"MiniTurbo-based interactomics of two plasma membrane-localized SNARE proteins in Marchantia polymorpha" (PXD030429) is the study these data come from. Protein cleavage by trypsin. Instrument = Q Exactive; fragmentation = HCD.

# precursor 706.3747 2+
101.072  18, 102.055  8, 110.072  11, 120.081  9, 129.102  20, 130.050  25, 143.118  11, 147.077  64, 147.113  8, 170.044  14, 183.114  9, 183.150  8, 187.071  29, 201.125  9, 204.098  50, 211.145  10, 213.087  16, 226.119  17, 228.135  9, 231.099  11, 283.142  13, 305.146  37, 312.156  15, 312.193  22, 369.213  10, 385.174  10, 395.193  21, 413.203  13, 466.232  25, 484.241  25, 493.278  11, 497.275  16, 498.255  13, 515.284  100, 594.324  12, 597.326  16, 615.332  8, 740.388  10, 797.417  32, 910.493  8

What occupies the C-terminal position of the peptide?
The residue is glutamine (Q).

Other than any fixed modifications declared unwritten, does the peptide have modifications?
Negative.

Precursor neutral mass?
The neutral mass is 1410.735 Da, from (m/z − 1.00728) × 2.

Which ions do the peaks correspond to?
147.077: y1 +Q, 204.098: y2 +G, 305.146: y3 +T, 515.284: y5 +PL, 740.388: y7 +PQ, 797.417: y8 +G, 910.493: y9 +L, 231.099: b2 +ET, 615.332: b6, 130.050: y1-NH3, 187.071: y2-NH3, 497.275: y5-H2O, 498.255: y5-NH3, 213.087: b2-H2O, 312.156: b3-H2O, 413.203: b4-H2O, 484.241: b5-H2O, 597.326: b6-H2O, 102.055: a1, 183.114: internal TV-H2O, 183.150: internal PL-CO, 201.125: internal TV, 211.145: internal PL, 226.119: internal PQ, 283.142: internal GPQ, 312.193: internal PLT, 369.213: internal PLTG, 594.324: internal PQPLTG, 101.072: imm. Q

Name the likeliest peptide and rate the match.
1) ETVTALGPQPLTGQ, very high, 99%

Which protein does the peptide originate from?
Uncharacterized protein (Mp_5g06580, A0AAF6BFM4), residues 3755 to 3768; number of other genes with the same peptide: 1.

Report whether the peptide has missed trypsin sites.
No.

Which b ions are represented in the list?
b2 and b6.

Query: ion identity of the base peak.
The ion y5 gives the peak at m/z 515.284; it corresponds to the last 5 residues (PLTGQ), charge 1+.